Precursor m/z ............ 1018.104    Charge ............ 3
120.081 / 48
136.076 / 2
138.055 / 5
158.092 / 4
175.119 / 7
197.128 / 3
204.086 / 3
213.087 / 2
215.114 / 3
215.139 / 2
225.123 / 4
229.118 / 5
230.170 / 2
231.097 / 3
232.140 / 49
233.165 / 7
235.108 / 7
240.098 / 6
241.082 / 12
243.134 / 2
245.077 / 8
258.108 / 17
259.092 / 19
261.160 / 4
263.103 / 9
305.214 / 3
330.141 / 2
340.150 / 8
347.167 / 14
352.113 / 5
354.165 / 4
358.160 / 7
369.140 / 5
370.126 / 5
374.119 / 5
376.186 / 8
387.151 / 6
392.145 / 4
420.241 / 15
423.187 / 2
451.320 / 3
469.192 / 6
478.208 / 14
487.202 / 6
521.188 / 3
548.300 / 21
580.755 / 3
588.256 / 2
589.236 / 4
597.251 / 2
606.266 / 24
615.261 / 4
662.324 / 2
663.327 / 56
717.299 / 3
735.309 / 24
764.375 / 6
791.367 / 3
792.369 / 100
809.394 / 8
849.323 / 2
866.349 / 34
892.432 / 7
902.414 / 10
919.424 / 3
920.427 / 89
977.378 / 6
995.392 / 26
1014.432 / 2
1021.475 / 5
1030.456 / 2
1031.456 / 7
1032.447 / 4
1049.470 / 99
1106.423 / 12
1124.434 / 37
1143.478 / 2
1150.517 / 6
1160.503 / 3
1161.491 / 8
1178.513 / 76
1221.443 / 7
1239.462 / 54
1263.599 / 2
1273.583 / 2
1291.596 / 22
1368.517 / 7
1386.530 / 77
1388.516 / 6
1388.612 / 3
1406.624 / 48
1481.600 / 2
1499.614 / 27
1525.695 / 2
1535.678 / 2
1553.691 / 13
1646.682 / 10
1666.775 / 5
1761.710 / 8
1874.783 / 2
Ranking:
* [TMTpro]-DQDEQEELDFLFDEEMEQMDGR - 0.99
Elemental formula: C121[13C]7H191N29[15N]2O51S2; Calculated monoisotopic mass: 3051.2922 Da; Explained intensity: 94%; Cleavages seen: 21 of 21; Order not shown by the fragments: none
Peak assignments:
792.369	b4
1049.470	b6
920.427	b5
1386.530	y11
1178.513	b7
663.327	b3
1239.462	y10
232.140	y2
120.081	imm(F)
1406.624	b9
1124.434	y9
866.349	y7
1499.614	y12
995.392	y8
735.309	y6
606.266	y5
1291.596	b8
548.300	b2
259.092	EE internal
258.108	EQ internal
420.241	b1
478.208	y4
347.167	y3
1553.691	b10
241.082	EE-18 internal
1106.423	y9-18
902.414	b5-18
1646.682	y13
263.103	DF internal
1761.710	y14
376.186	LDF internal
1161.491	b7-17
340.150	ELD-18 internal
245.077	DE internal
1221.443	y10-18
1031.456	b6-18
358.160	ELD internal
1368.517	y11-18
235.108	DF-28 internal
233.165	FL-28 internal
892.432	a5
175.119	y1
387.151	EQE internal
764.375	a4
487.202	EELD internal
240.098	EQ-18 internal
1150.517	a7
977.378	y8-18
1666.775	b11
374.119	DEE internal
229.118	LD internal
1021.475	a6
369.140	EQE-18 internal
1032.447	b6-17
261.160	FL internal
225.123	EL-18 internal
392.145	FDE internal
589.236	y5-17
158.092	y1-17
521.188	FDEE internal
305.214	intact tag
1388.612	b9-18
717.299	y6-18
1160.503	b7-18
215.114	y2-17
231.097	y4-17^2+
588.256	y5-18
1525.695	a10
1273.583	b8-18
1481.600	y12-18
330.141	y3-17
1535.678	b10-18
215.139	EL-28 internal
1874.783	y15
243.134	EL internal
1263.599	a8
849.323	y7-17

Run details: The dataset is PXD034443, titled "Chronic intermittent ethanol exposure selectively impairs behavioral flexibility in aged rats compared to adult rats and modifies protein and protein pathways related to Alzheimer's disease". In terms of species, the sample is from Rattus norvegicus. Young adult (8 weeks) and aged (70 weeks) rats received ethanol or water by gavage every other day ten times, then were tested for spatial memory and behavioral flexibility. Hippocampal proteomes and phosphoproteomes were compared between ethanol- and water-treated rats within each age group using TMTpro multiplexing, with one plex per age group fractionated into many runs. Conditions of this sample: material: hippocampus; time: aged (70 weeks old at start); tmt mix: ethanol gavage and water gavage rats; fraction: 20. The proteins were cleaved with trypsin. Acquisition was done on Q Exactive HF.